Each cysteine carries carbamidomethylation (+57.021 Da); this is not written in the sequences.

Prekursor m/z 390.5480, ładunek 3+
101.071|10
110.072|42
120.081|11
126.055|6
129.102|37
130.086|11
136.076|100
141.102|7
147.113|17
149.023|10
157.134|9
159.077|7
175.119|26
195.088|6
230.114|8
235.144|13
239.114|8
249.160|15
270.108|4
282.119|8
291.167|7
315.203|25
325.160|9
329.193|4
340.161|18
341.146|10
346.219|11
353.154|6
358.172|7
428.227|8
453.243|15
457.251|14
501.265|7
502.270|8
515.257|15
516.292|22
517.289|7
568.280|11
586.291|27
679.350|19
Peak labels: {"147.113": "y1 +K", "428.227": "y4 +GHS", "515.257": "y5 +S", "586.291": "y6 +A", "358.172": "b4", "129.102": "y1-H2O", "130.086": "y1-NH3", "568.280": "y6-H2O", "270.108": "b3-NH3", "340.161": "b4-H2O", "341.146": "b4-NH3", "453.243": "b5-H2O", "101.071": "a1", "230.114": "int SAA", "282.119": "int SGH", "353.154": "int ASGH", "110.072": "imm. H"}
Sequence: QSAALIASGHSK 90%
Modifications: none
Molecular formula: C49H84N16O17
Calculated monoisotopic mass: 1168.6200 Da
Backbone bonds with an ion: 5 of 11
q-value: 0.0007
From protein: Eukaryotic translation initiation factor 3 subunit A (eif3a, Q7RWT1)
Precursor neutral mass: 1168.622 Da

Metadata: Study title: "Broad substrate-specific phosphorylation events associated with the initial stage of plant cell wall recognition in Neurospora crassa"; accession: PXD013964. organism=Neurospora crassa. Recorded for this sample: strain: FGSC 2489; genotype: wild type; medium: Vogel's salts, pre-grown on 2% sucrose; treatment: glucomannodextrins; dose: 2 mM; time: 2 minute. Digest: trypsin. Instrument: Q Exactive.